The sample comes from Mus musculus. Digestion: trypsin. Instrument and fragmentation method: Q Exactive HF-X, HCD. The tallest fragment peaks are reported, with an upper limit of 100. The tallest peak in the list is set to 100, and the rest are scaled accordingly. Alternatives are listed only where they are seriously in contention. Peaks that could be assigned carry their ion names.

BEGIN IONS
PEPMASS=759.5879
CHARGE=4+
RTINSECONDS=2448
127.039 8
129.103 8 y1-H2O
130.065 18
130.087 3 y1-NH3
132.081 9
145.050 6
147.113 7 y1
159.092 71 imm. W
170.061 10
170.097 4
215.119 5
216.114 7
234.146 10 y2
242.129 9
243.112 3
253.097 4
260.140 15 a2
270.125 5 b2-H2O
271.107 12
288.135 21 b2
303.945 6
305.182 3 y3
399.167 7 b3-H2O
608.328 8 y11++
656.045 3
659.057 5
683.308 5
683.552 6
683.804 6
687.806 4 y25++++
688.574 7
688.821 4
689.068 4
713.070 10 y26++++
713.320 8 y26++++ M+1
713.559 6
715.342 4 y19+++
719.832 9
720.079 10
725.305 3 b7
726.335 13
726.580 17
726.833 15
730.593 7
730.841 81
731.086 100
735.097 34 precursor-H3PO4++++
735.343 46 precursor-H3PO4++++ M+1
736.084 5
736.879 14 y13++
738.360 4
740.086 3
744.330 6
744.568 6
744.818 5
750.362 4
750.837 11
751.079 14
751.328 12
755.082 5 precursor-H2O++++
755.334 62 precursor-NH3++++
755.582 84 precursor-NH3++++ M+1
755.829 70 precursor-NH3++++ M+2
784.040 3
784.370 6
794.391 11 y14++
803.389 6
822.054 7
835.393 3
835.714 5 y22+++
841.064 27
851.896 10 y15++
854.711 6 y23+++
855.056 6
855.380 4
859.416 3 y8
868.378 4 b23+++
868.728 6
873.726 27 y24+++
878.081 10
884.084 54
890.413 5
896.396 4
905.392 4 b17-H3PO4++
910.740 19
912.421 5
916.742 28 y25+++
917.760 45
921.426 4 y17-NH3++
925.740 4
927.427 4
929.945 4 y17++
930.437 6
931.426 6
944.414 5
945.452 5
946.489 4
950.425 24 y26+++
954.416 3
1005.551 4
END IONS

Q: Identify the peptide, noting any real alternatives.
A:
- WTEGGGHS[+79.9663]REGVDDQESLRPSNQQASK | fairly high